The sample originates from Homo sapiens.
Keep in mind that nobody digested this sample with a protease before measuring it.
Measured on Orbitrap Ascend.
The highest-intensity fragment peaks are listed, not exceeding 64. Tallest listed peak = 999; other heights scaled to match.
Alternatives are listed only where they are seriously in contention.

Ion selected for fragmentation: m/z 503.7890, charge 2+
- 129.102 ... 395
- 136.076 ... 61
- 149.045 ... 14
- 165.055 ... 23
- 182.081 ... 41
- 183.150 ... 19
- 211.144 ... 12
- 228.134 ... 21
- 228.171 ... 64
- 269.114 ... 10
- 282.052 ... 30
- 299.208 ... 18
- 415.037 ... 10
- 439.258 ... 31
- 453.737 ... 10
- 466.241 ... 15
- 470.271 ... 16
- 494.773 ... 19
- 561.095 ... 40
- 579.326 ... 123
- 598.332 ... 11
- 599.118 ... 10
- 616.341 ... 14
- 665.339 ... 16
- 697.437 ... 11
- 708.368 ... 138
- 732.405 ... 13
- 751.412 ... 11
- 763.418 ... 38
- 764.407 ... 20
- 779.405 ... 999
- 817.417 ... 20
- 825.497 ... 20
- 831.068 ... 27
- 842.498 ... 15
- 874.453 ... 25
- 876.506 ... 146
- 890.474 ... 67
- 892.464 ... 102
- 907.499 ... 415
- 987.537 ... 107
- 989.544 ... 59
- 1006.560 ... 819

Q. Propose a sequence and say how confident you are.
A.
1. VKAELRQY - 0.99

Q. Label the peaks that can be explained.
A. {"y1": 182.081, "y3": 466.241, "y4": 579.326, "y5": 708.368, "y6": 779.405, "y7": 907.499, "b2": 228.171, "b3": 299.208, "b6": 697.437, "b7": 825.497, "y7-NH3": 890.474, "b2-NH3": 211.144, "internal-AELR": 470.271, "imm. Y": 136.076}

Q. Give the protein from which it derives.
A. Serine/threonine-protein phosphatase 2A 65 kDa regulatory subunit A alpha isoform (PPP2R1A, P30153), residues 162 to 169.

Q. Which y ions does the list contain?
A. y1, y3, y4, y5, y6 and y7.